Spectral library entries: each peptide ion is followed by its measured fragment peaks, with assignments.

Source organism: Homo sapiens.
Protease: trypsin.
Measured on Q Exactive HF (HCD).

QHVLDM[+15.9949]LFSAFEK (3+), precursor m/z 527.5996
101.072 4 a1
102.056 7 imm(E)
103.055 4
110.072 6 imm(H)
120.081 61 imm(F)
125.071 10
128.095 5
129.103 14 y1-H2O
130.066 100 y2-NH3 2+
130.077 3
130.087 7 y1-NH3
132.081 9
136.077 11
147.113 13 y1
157.134 5
159.078 4 SA internal
159.092 24
169.134 4
170.061 29
173.130 5
175.119 21
186.128 6
187.087 5
201.125 8
229.134 9
240.136 5
241.136 11
249.099 4 b2-NH3
256.145 12
258.160 11
266.124 4 b2
271.178 4
276.157 7 y2
277.119 5 FE internal
284.141 10
288.204 20
293.151 4
299.688 5
306.147 4 FSA internal
348.167 4 b3-NH3
362.165 5 b6-NH3 2+
365.192 4 b3
370.675 7 b6 2+
413.183 5
417.246 10
423.226 7 y3
444.293 10
494.262 7 y4
530.332 5
575.299 7 b5-H2O
576.288 9 b5-NH3
577.284 4
581.296 22 y5
591.367 12
593.309 9 b5
603.323 4
643.417 10
647.389 5
690.432 6
723.316 5 b6-NH3
728.361 14 y6
740.340 12 b6
772.462 30
958.540 23
Match probability: 99%

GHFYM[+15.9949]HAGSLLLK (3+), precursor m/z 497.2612
101.072 9
102.056 12
110.072 38 imm(H)
120.081 60 imm(F)
127.087 13
129.067 7
129.103 42 y1-H2O
130.066 7
130.087 29 y1-NH3
136.076 31 imm(Y)
147.113 45 y1
155.082 12
159.092 6
167.094 14 a2
173.092 6
175.120 24
178.062 12
195.089 32 b2
197.129 19
199.181 28
201.087 9
201.124 8
204.135 13
214.120 9
215.140 24
227.176 7
233.166 62
250.119 6
258.145 8 GSL internal
260.197 12 y2
261.160 31
272.172 7
283.146 7
288.204 8
299.172 6
299.209 6
317.219 12
342.157 8 b3
367.236 15
374.242 19
381.164 7
395.161 7 b6 2+
398.243 10
419.241 23
473.310 100
480.286 6
493.704 8 b9-H2O 2+
502.709 7 b9 2+
504.282 7
518.318 7
534.270 9
550.243 7 b10-H2O 2+
551.323 14
594.290 6
620.379 84
630.423 9 y6
638.319 10
680.364 9
701.459 7 y7
749.351 10
751.401 19
766.378 11
780.428 7
839.365 6
Match probability: 99%

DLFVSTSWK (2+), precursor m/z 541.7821
101.072 6
102.056 6
110.072 28
120.081 100 imm(F)
129.103 19 y1-H2O
130.066 5
130.087 10 y1-NH3
136.076 37
143.119 5
147.114 16 y1
157.134 8
159.091 8 imm(W)
169.134 4
171.114 5
173.129 12
175.120 13
183.114 7
185.129 7
185.166 88
197.129 4
199.181 5
201.124 79 a2
204.135 12
213.161 91
215.141 4
219.151 10
229.119 31 b2
233.166 4
247.145 5
265.119 13
267.208 5
268.167 5
272.172 5
293.114 10
300.157 6
303.204 6
312.229 17
333.193 9 y2
339.204 5
357.178 6
360.226 16
376.187 7 b3
420.226 7 y3
442.277 4
456.245 7
473.309 13
513.260 6
521.273 7 y4
528.222 6
531.271 4
569.334 7
602.351 5
608.306 32 y5
612.386 14
644.356 4
659.375 55
707.376 26 y6
725.460 5
772.460 50
791.421 13
854.443 27 y7
871.527 47
897.547 4
984.614 7
Match probability: 99%

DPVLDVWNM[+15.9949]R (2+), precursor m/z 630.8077
101.072 48
110.072 40
120.081 98
129.103 76
130.087 36
136.076 45
147.113 57
157.098 23
159.092 20 imm(W)
169.134 20
171.113 21
172.072 19
173.129 27
175.120 62 y1
183.150 43
185.093 35 a2
185.166 22
197.129 24
199.181 84
201.124 22
211.145 30
213.088 51 b2
226.120 65
227.176 77
242.152 22
246.182 49
272.173 24
312.156 86 b3
325.189 26
361.208 24
385.211 43
425.243 19 b4
436.197 19 y3
438.276 22
469.257 20
516.819 20
552.284 20
556.334 19
563.255 22
565.314 26
573.856 94
622.276 27 y4
638.400 23
646.297 38
655.332 23
657.353 46 y5-CH4SO
664.379 21
665.368 28
709.442 28
710.295 28
721.353 25 y5
772.376 71 y6-CH4SO
792.439 60
822.527 54
828.435 23
836.375 55 y6
856.436 31
863.475 23
885.465 65 y7-CH4SO
920.498 100
921.580 34
943.460 29
949.463 52 y7
1033.591 65
Match probability: 99%

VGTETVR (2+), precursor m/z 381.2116
100.076 37
101.072 8
102.056 6 imm(E)
110.061 12
110.072 11
112.087 5 imm(R-NH3)
120.081 8
127.087 16
129.103 42 a2
130.087 18
136.076 52
145.098 72
147.113 41
155.082 30
157.098 20 b2
159.077 5
159.092 10
168.049 6
170.060 13
173.093 39
173.129 33
175.120 24 y1
181.098 5
201.124 11
203.103 6
215.139 5
218.151 20
223.989 8
226.120 10
235.119 11
235.145 36
246.156 7
258.146 5 b3
266.115 7
284.168 6
289.163 14
294.161 6 y5-H2O 2+
305.183 41
310.023 13
311.023 15
315.203 8
320.177 6
322.673 41 y6-H2O 2+
337.196 7
355.199 8
362.207 5
372.226 25
373.216 5
375.237 31 y3
418.269 19
482.274 10
483.258 25
500.287 9
504.279 20 y4
519.316 39
562.322 13
572.342 8
575.252 7
590.353 64
605.329 31 y5
644.338 36 y6-H2O
662.349 100 y6
691.409 13
701.384 6
Match probability: 99%

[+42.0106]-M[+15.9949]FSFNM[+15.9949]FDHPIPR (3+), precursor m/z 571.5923
101.072 9
102.056 10
110.072 24 imm(H)
115.087 8
120.082 100 imm(F)
129.103 13
130.066 9
130.087 9
136.076 54
143.118 7
147.113 19
148.043 7
157.134 8
162.059 11 a1
169.134 7
175.120 37 y1
183.151 6 PI-CO internal
185.165 7
190.054 76 b1
197.129 7
199.181 9
200.140 7
201.124 23
207.114 21 FS-CO internal
211.145 7 PI internal
212.104 7
227.176 11
229.120 8
231.062 7
235.109 10 FS internal
249.124 6
249.160 10
255.147 7 y2-NH3
262.119 7 FN internal
272.172 27 y2
288.204 13
328.188 8
337.122 8 b2
359.174 15
388.099 13
444.263 8
472.256 20
482.311 45 y4
514.751 7 y8 2+
536.294 9
541.755 14
543.326 11
553.302 9
554.267 10
556.761 9
562.765 11 y9-H2O 2+
613.308 10
619.370 27 y5
623.293 7
628.350 6
656.826 9 y11-CH4SO 2+
669.285 11
688.827 6 y11 2+
689.330 7 y11 2+ 13C
730.355 6
730.863 7
734.394 6 y6
768.354 8
881.457 8 y7
Match probability: 99%